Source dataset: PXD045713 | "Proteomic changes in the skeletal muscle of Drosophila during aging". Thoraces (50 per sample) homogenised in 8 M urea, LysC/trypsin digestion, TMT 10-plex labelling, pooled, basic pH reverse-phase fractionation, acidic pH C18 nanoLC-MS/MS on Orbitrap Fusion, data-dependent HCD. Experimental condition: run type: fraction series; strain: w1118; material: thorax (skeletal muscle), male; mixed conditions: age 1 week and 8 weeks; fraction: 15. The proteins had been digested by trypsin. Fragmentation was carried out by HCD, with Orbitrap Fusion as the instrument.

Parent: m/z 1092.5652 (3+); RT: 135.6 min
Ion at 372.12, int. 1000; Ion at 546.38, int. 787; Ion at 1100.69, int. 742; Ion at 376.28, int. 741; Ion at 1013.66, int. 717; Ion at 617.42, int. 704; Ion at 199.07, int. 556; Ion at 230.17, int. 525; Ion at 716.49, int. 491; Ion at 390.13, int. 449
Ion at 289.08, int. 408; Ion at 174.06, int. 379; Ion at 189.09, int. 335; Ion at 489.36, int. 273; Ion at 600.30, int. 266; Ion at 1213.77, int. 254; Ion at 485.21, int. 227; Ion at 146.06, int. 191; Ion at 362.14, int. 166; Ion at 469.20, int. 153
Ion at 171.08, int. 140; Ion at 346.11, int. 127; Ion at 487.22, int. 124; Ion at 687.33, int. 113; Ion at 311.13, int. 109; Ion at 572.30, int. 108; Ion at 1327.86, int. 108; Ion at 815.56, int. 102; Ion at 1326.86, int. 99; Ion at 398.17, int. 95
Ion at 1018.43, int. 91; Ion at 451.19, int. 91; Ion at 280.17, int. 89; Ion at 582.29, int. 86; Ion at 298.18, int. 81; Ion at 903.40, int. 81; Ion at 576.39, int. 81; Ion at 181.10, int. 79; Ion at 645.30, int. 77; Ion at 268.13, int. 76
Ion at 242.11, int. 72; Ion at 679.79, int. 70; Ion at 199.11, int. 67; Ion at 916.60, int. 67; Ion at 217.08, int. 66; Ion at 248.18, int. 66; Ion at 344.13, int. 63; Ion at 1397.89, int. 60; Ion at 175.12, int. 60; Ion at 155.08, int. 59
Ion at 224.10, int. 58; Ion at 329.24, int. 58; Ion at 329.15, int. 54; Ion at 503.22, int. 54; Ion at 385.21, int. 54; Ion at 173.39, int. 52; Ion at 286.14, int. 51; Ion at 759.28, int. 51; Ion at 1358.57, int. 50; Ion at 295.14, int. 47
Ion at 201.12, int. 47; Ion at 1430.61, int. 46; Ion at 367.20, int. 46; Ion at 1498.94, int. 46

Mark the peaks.
b3-H2O at 372.12 | y3 at 546.38 | y9 at 1100.69 | y1 at 376.28 | y8 at 1013.66 | y4 at 617.42 | internal DT-H2O at 199.07 | tag ion at 230.17 | y5 at 716.49 | b3 at 390.13 | b2 at 289.08 | b1 at 174.06 | internal ST at 189.09 | y2 at 489.36 | y10 at 1213.77 | b4-H2O at 485.21 | a1 at 146.06 | a3 at 362.14 | internal ST-H2O at 171.08 | internal PGSSSA at 487.22 | y11 isotope at 1327.86 | y6 at 815.56 | y11 at 1326.86 | internal ISP-H2O at 280.17 | internal ISP at 298.18 | internal PT-H2O at 181.10 | internal SPT-H2O at 268.13 | internal PGS at 242.11 | internal PT at 199.11 | y7 at 916.60 | internal DT at 217.08 | y12 at 1397.89 | internal PG at 155.08 | internal PGS-H2O at 224.10 | internal PGSS at 329.15 | b4 at 503.22 | internal SPTV at 385.21 | internal SPT at 286.14 | internal LS at 201.12 | y13 at 1498.94

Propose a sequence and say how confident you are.
[Acetyl]-MDTLPGSSSALSTDDEQTALISPTVVAGLK[TMT6plex] (0.99)

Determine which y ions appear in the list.
y1, y2, y3, y4, y5, y6, y7, y8, y9, y10, y11, y12 and y13.